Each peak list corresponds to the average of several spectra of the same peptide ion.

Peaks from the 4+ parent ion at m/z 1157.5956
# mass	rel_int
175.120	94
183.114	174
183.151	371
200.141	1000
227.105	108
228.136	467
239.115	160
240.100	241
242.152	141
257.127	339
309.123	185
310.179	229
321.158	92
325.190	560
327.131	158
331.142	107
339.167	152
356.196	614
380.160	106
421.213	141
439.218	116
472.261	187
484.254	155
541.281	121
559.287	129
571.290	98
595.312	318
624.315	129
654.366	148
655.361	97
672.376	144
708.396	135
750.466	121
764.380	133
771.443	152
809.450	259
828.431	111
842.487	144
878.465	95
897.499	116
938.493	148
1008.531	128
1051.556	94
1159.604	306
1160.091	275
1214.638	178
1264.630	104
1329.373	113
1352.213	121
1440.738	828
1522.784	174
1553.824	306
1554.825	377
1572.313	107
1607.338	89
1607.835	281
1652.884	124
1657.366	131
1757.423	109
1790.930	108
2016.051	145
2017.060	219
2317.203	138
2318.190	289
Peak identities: 200.141 = a2 | 227.105 = int. PE | 228.136 = b2 | 242.152 = int. LQ | 257.127 = int. QQ | 310.179 = y2 | 339.167 = b3-NH3 | 356.196 = b3 | 421.213 = y3-H2O | 439.218 = y3 | 484.254 = b4 | 571.290 = b5 | 595.312 = y5 | 624.315 = b6-H2O | 708.396 = y6 | 809.450 = y7 | 938.493 = y8 | 1008.531 = y17(2+) | 1214.638 = y10 | 1329.373 = y35(3+) | 1440.738 = y12 | 1522.784 = y26(2+) | 1553.824 = y13 | 1554.825 = y13 iso1 | 1572.313 = y27(2+) | 1607.835 = y28(2+) | 1652.884 = y14 | 1657.366 = y29(2+) | 1757.423 = y31(2+) | 2016.051 = y17 | 2017.060 = b36(2+) | 2317.203 = y20 | 2318.190 = y20 iso1
Putative IDs:
1. NLQQSAPIN[Deamidated]FSLVAVN[Deamidated]LDQKQPGFPEHVLPEYLETLGVEYK (99%)
Molecular formula: C212H324N50O66; Share of listed intensity explained: 62%; Bonds covered: 22 of 40

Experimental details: The sample material stems from Escherichia coli. Fragmentation was carried out by HCD.